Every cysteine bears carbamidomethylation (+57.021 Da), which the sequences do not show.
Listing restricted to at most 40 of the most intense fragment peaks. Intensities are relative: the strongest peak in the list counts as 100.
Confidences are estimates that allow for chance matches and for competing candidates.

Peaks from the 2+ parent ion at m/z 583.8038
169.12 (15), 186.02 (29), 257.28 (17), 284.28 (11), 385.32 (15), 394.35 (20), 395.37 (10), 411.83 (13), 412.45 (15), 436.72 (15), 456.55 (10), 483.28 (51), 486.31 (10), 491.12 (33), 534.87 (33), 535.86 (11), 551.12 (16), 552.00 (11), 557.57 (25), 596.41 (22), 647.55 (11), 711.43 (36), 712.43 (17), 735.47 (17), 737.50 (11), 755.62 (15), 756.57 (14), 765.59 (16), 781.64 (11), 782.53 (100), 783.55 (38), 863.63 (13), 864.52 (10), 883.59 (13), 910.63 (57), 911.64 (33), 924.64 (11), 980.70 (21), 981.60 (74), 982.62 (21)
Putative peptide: GQAQADLAQEK(+8.01)
Probability: 99%
PTMs: a heavy SILAC label on K11; Elemental formula: C41[13C]6H79N13[15N]2O19; Bond coverage: 8 of 10; Protein match: Nuclear mitotic apparatus protein 1 (Numa1, E9Q7G0); Species: Mus musculus; Residues the ladder does not order: G1-Q2, E10-K11
Peaks accounted for: y2 284.28 | y3 412.45 | y4 483.28 | y5 596.41 | y6 711.43 | y7 782.53 | y8 910.63 | y9 981.60 | y9^2 491.12 | b2 186.02 | b3 257.28 | b4 385.32 | b8 755.62 | b9 883.59 | y3-H2O 394.35 | y7-NH3 765.59 | b2-NH3 169.12 | b8-H2O 737.50 | y6 iso1 712.43 | y7 iso1 783.55 | y8 iso1 911.64 | y9 iso1 982.62

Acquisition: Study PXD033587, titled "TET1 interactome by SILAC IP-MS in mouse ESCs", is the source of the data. The sample material stems from Mus musculus. Sample conditions: material: embryonic stem cells; silac mix: empty vector IP (light) vs Tet1 FLAG IP (heavy). Digested with trypsin. Instrument used: LTQ Orbitrap Velos. Fragmentation used: CID. Expect fragment mass errors of up to 0.5 m/z.